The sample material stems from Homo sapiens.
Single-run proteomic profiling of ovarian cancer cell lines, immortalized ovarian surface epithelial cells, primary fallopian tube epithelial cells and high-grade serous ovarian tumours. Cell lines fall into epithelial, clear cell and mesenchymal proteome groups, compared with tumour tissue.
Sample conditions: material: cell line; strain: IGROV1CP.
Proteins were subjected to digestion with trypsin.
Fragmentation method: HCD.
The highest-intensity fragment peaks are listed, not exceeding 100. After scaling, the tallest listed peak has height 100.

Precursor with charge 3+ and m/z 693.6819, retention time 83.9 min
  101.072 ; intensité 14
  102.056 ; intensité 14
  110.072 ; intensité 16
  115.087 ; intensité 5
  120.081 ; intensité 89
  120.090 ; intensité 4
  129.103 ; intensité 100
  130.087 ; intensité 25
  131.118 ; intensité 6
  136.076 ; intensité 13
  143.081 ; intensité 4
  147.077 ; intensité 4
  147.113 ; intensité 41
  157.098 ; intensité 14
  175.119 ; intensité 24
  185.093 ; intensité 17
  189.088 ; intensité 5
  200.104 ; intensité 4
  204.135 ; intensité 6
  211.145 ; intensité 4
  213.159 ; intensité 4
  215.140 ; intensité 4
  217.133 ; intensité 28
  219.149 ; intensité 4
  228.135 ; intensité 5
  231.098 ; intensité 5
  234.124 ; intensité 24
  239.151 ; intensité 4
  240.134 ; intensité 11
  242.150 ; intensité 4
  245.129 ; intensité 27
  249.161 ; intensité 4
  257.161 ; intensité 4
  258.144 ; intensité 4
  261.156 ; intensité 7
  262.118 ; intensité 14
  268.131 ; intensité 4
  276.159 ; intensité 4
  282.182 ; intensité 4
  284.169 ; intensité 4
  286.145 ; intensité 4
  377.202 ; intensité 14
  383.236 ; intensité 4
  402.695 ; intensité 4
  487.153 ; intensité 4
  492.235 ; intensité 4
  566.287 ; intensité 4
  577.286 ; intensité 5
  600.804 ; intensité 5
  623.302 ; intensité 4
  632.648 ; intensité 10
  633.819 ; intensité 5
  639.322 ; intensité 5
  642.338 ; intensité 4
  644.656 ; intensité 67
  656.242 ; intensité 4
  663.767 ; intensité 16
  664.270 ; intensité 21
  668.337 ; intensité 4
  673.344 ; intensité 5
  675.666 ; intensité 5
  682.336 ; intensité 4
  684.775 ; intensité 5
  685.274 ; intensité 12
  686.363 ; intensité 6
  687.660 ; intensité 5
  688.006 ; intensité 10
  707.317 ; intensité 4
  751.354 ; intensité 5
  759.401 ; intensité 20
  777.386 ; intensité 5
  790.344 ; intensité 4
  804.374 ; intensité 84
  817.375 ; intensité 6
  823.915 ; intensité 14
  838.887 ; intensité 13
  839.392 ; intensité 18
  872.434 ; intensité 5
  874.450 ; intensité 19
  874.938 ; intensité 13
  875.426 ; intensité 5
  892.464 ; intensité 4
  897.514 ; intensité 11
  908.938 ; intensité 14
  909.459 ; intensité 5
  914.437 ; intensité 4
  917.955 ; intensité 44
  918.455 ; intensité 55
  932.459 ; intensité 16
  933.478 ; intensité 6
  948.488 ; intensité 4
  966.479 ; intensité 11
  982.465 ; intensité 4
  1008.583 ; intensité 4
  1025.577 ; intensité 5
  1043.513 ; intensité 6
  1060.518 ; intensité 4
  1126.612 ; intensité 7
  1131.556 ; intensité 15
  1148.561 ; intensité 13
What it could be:
* FPSTETATLAQKPSQDTEK	confident, 99%
Elemental formula: C89H143N23O34
Theoretical neutral mass: 2078.0168 Da
Observed mass: 2078.024 Da
Fragment annotation:
147.113	y1
276.159	y2
377.202	y3
492.235	y4
707.317	y6
804.374	y7
402.695	y7^2+
932.459	y8
1060.518	y9
1131.556	y10
566.287	y10^2+
673.344	y12^2+
759.401	y14^2+
823.915	y15^2+
874.450	y16^2+
917.955	y17^2+
966.479	y18^2+
644.656	y18^3+
245.129	b2
129.103	y1-H2O
130.087	y1-NH3
258.144	y2-H2O
1043.513	y9-NH3
908.938	y17-H2O^2+
909.459	y17-NH3^2+
817.375	b8-H2O
217.133	a2
688.006	precursor-NH3^3+
157.098	PS-CO internal
185.093	PS internal
189.088	ST internal
200.104	AQ internal
215.140	TL internal
231.098	TE internal
257.161	QK internal
101.072	imm Q
102.056	imm E
120.081	imm F
918.455	y17^2+ isotope